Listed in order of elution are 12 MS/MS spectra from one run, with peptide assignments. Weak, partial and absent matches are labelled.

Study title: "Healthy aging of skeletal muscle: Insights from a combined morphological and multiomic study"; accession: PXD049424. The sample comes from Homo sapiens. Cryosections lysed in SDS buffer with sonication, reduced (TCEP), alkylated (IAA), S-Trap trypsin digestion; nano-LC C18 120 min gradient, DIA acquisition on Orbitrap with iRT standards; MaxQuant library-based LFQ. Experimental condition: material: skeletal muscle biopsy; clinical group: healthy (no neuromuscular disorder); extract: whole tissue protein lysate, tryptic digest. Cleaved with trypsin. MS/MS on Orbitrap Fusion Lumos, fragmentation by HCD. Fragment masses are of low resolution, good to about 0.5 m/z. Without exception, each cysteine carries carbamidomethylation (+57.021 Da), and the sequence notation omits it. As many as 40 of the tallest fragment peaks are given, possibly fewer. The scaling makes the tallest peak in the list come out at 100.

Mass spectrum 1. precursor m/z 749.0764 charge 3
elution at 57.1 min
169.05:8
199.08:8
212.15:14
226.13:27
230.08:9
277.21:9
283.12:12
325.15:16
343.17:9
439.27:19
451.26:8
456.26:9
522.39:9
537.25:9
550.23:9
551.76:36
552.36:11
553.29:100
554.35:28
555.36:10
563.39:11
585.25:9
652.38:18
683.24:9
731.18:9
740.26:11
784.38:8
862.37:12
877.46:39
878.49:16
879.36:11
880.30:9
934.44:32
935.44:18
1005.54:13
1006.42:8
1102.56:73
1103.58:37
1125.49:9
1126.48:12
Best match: QTLPR(+0.98)GGPAYTPAGPQVPPLAR
ID confidence: likely, 75%
Not ruled out: QTLPRGGPAYTPAGPQVPPLAR selected as M+1 - unlikely, 10%
Peak identities, taking the likeliest candidate: 212.15 b2-H2O | 230.08 b2 | 277.21 y5^2 | 325.15 b3-H2O | 343.17 b3 | 439.27 y8^2 or y4-NH3 | 456.26 y4 | 551.76 y11^2 | 553.29 y5 | 554.35 y5 13C | 563.39 b11-H2O^2 | 652.38 y6 | 862.37 b9-NH3 | 877.46 y8 | 878.49 y8 13C | 934.44 y9 | 935.44 y9 13C | 1005.54 y10 | 1006.42 y10 13C | 1102.56 y11 | 1103.58 y11 13C | 1125.49 b11-H2O | 1126.48 b11-NH3

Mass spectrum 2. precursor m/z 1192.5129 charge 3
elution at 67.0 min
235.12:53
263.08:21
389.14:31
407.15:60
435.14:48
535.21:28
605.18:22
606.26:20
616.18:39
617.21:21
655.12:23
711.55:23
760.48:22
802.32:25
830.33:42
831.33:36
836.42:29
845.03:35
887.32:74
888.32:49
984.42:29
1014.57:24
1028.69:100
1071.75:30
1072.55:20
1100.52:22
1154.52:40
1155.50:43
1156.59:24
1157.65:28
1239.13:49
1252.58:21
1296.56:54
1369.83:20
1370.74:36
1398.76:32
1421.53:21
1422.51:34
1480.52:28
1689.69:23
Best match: not identified

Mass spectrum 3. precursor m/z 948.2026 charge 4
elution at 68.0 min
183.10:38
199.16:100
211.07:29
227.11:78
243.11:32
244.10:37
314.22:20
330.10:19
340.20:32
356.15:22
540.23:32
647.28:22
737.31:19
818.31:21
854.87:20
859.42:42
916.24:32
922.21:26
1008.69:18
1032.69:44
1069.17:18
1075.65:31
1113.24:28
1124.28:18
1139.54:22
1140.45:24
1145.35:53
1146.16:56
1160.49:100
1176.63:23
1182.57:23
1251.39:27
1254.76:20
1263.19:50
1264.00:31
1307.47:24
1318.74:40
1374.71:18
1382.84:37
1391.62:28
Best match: LLEPLEAEIQ(+0.98)QGVNLKEEDFNKDMNEDNEGTVK
ID confidence: unlikely, 30%
Not ruled out: LLEPLEAEIQQ(+0.98)GVNLKEEDFNKDMNEDNEGTVK - unlikely, 25%; LLEPLEAEIQQGVN(+0.98)LKEEDFNKDMNEDNEGTVK - unlikely, 20%; LLEPLEAEIQQGVNLKEEDFN(+0.98)KDMNEDNEGTVK - unlikely, 5%
Same sequence; the site is what is uncertain.
Peak identities, taking the likeliest candidate: 199.16 a2 | 227.11 b2 | 356.15 b3 | 647.28 y6 | 922.21 y24-H2O^3 | 1008.69 b9 | 1032.69 y27^3 | 1075.65 b19^2 or y28^3 | 1113.24 y29^3 | 1140.45 b20-H2O^2 or b20-NH3^2 | 1182.57 b31^3 or y31-H2O^3 | 1251.39 y11 | 1263.19 y22^2 | 1391.62 y24^2

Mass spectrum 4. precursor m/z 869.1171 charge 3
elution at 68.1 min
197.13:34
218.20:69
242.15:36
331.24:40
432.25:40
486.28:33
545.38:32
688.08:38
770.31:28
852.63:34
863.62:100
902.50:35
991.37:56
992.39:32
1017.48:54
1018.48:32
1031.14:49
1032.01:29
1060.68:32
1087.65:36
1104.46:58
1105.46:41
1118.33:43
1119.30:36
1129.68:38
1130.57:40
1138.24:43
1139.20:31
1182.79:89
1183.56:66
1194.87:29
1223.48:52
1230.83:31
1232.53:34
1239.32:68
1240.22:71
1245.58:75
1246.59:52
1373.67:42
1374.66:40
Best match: not identified

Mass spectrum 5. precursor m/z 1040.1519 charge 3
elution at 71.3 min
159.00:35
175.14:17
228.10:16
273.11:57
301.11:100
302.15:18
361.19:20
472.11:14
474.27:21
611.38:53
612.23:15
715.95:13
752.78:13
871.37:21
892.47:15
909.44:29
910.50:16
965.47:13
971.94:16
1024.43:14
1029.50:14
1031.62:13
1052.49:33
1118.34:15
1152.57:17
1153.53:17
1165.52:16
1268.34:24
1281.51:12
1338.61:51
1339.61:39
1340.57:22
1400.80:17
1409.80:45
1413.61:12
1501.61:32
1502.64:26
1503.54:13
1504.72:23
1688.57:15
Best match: HYPCTLVGTWNTWYGEQDQAVHLWR selected as M+1
ID confidence: likely, 75%
Not ruled out: HYPCTLVGTWNTWYGEQ(+0.98)DQAVHLWR - unlikely, 10%
A deamidated peptide is hard to tell from a heavier isotope of the unmodified one.
Peak identities, taking the likeliest candidate: 159.00 imm W | 175.14 y1 | 273.11 a2 | 301.11 b2 | 361.19 y2 | 474.27 y3 | 611.38 y4 | 612.23 y4 13C | 715.95 b12^2 | 871.37 b7 | 892.47 y7-NH3 | 909.44 y7 | 910.50 y7 13C | 1024.43 y8 | 1029.50 b9 | 1152.57 y9 | 1281.51 y10 | 1338.61 y11 | 1339.61 y11 13C | 1413.61 b12-NH3 | 1501.61 y12 | 1502.64 y12 13C

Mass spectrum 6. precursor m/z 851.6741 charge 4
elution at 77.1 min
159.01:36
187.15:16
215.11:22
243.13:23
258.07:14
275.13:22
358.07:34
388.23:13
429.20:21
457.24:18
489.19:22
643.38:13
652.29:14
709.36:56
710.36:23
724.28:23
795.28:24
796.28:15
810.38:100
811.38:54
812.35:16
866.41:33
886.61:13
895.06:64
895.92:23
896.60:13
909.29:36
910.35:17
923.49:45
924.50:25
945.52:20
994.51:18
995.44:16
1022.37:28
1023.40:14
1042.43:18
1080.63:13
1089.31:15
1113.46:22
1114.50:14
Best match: IEDVWGENVALTWTPPKDDGNAAITGYTIQK selected as M+1
ID confidence: unlikely, 35%
Not ruled out: IEDVWGEN(+0.98)VALTWTPPKDDGNAAITGYTIQK - unlikely, 30%; IEDVWGENVALTWTPPKDDGN(+0.98)AAITGYTIQK - unlikely, 10%
Peak identities, taking the likeliest candidate: 159.01 imm W | 215.11 a2 | 243.13 b2 | 258.07 y2-NH3 | 275.13 y2 | 358.07 b3 | 388.23 y3 | 429.20 a4 | 457.24 b4 | 489.19 y4 | 643.38 b5 | 652.29 y5 | 709.36 y6 | 710.36 y6 13C | 810.38 y7 | 811.38 y7 13C | 895.06 y17^2 | 923.49 y8 | 924.50 y8 13C | 945.52 y18^2 | 994.51 y9 | 1042.43 b9 | 1089.31 y20^2 | 1113.46 b10 | 1114.50 b10 13C

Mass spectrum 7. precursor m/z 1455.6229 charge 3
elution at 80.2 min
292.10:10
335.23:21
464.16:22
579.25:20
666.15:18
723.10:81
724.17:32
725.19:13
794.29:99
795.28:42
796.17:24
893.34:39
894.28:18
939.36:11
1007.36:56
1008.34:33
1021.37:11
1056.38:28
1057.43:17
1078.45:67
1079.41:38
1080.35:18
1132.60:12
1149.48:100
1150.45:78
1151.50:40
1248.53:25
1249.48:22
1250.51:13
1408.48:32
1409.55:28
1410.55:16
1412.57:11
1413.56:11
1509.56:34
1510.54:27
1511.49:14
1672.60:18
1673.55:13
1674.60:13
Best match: YQTTFSDNVCTLQLNSLDSSDMGNYTCVAANVAGSDECR selected as M+1
ID confidence: likely, 75%
Peak identities: 292.10 b2 | 335.23 y2 | 464.16 y3 | 579.25 y4 | 666.15 y5 | 723.10 y6 | 724.17 y6 13C | 794.29 y7 | 795.28 y7 13C | 893.34 y8 | 894.28 y8 13C | 939.36 b8-H2O | 1007.36 y9 | 1008.34 y9 13C | 1056.38 b9 | 1057.43 b9 13C | 1078.45 y10 | 1079.41 y10 13C | 1132.60 y21^2 | 1149.48 y11 | 1150.45 y11 13C | 1248.53 y12 | 1249.48 y12 13C | 1408.48 y13 | 1409.55 y13 13C | 1412.57 b12-H2O | 1413.56 b12-NH3 | 1509.56 y14 | 1510.54 y14 13C | 1672.60 y15 | 1673.55 y15 13C

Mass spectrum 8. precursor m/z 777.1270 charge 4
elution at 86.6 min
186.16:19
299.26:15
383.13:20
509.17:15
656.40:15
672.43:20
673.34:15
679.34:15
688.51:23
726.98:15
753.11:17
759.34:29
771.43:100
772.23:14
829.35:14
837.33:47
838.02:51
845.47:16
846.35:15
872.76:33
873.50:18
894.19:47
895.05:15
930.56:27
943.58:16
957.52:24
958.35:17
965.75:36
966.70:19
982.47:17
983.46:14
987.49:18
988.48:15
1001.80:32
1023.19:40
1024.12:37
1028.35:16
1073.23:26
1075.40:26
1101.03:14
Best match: QD(-18.01)GNEAVGGFFSQIGQLYMVHHLWAYR
ID confidence: unlikely, 25%
Not ruled out: QDGNE(-18.01)AVGGFFSQIGQLYMVHHLWAYR - unlikely, 10%
Same sequence; the site is what is uncertain.
Peak identities, taking the likeliest candidate: 299.26 b6^2 | 509.17 b5-NH3 | 688.51 y10^2 | 753.11 b8 | 837.33 y13^2 or y21^3 | 845.47 y6 | 894.19 y14^2 | 957.52 b10 | 958.35 b10 13C | 982.47 y7 | 1001.80 y16^2 | 1075.40 y17^2

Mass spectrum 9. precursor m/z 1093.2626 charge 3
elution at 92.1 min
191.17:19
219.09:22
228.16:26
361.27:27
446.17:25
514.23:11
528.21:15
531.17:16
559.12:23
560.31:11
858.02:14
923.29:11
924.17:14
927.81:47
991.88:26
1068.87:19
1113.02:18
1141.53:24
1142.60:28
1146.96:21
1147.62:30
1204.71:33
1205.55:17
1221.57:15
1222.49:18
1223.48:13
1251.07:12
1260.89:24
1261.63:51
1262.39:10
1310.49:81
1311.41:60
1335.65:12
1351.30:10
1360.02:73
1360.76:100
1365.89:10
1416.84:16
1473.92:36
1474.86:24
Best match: none found

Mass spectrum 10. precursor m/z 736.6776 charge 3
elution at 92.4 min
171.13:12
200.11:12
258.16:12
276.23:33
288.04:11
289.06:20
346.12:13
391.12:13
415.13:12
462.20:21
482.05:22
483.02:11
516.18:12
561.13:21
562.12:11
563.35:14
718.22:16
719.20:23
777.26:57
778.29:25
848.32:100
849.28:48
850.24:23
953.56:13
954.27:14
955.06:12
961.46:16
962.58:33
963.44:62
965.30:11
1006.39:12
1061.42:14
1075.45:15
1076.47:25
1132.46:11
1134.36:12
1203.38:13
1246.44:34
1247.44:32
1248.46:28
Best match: no peptide assigned

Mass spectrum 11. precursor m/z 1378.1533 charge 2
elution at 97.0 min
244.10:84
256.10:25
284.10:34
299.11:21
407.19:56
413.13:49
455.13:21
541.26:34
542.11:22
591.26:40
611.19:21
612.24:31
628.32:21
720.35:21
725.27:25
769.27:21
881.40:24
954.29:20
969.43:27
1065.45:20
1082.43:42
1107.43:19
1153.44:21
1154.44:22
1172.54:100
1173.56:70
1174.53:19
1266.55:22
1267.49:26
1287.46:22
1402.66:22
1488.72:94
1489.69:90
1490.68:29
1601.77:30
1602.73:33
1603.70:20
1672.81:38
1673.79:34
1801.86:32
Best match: YYQSPWEQAISN(+0.98)DPELLEALYPK
ID confidence: probable, 95%
PTMs: deamidation on N12
Peak identities: 244.10 y2 | 299.11 a2 | 407.19 y3 | 455.13 b3 | 542.11 b4 | 591.26 y5 | 611.19 a5 | 720.35 y6 | 954.29 b7 | 1065.45 b8-NH3 | 1082.43 b8 | 1107.43 y19^2 | 1153.44 b9 | 1172.54 y10 | 1173.56 y10 13C | 1266.55 b10 | 1287.46 y11 or y22-H2O^2 | 1402.66 y12 | 1489.69 y13 | 1490.68 y13 13C | 1602.73 y14 | 1603.70 y14 13C | 1673.79 y15 | 1801.86 y16

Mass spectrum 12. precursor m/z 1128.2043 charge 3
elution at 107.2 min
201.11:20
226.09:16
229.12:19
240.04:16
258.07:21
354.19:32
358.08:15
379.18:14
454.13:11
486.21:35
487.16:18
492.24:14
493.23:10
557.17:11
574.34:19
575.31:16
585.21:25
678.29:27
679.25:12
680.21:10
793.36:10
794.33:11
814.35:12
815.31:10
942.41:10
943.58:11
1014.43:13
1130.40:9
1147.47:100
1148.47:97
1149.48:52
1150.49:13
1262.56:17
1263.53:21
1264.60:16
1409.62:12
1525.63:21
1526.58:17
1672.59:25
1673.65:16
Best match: DIEQVPQQPTYVQALFDFDPQEDGELGFR selected as M+1
ID confidence: probable, 85%
PTMs: none
Peak identities: 201.11 a2 | 229.12 b2 | 358.08 b3 | 379.18 y3 | 486.21 b4 | 492.24 y4 | 557.17 a5 | 574.34 y10^2 | 585.21 b5 | 678.29 y6 | 679.25 y6 13C | 793.36 y7 | 1130.40 y10-NH3 | 1147.47 y10 | 1262.56 y11 | 1409.62 y12